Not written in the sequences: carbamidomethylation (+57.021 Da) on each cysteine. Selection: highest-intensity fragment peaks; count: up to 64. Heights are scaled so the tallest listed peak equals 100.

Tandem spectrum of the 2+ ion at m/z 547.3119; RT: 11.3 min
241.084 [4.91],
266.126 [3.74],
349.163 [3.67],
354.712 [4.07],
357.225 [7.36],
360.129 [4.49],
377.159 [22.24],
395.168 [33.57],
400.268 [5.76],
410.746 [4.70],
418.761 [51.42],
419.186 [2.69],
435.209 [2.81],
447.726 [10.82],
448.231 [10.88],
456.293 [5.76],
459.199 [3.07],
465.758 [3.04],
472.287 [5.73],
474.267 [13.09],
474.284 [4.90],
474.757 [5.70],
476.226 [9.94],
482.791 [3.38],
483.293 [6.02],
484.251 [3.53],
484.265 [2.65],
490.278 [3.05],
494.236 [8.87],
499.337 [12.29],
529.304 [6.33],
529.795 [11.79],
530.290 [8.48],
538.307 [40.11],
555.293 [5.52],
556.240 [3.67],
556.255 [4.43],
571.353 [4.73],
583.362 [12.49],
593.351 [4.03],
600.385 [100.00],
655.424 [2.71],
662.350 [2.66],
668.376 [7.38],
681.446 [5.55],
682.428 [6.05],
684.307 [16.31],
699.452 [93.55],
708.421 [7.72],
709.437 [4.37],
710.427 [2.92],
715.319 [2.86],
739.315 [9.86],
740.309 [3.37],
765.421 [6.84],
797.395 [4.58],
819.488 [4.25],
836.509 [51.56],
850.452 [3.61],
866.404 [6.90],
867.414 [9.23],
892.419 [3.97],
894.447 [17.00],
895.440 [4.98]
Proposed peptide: EQHVTVRPK
Match probability: 99%
Mods: none | Calculated monoisotopic mass: 1092.6040 Da | Precursor error: +4.8 ppm | Intensity explained: 65% | Specificity: one end was not made by the enzyme
Peak labels:
ion	m/z
y3 +RPK	400.268
y4 +V	499.337
y5 +T	600.385
y6 +V	699.452
y7 +H	836.509
y7^2+	418.761
y8^2+ +Q	482.791
b3 +EQH	395.168
b4 +V	494.236
b7 +TVR	850.452
y5-NH3	583.362
y6-H2O	681.446
y6-NH3	682.428
y7-NH3	819.488
b2-NH3	241.084
b3-H2O	377.159
b4-H2O	476.226
precursor-H2O^2+	538.307
internal QH	266.126
internal TVR	357.225
internal VTVR	456.293

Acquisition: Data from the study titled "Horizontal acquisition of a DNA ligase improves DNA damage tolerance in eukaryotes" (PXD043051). The sample comes from Adineta vaga. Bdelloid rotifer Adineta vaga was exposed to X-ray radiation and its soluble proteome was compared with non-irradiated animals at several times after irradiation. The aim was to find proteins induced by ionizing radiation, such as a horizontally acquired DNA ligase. Conditions of this sample: material: whole animal soluble protein extract. Protein digestion was performed with trypsin. Spectra were acquired on timsTOF Pro.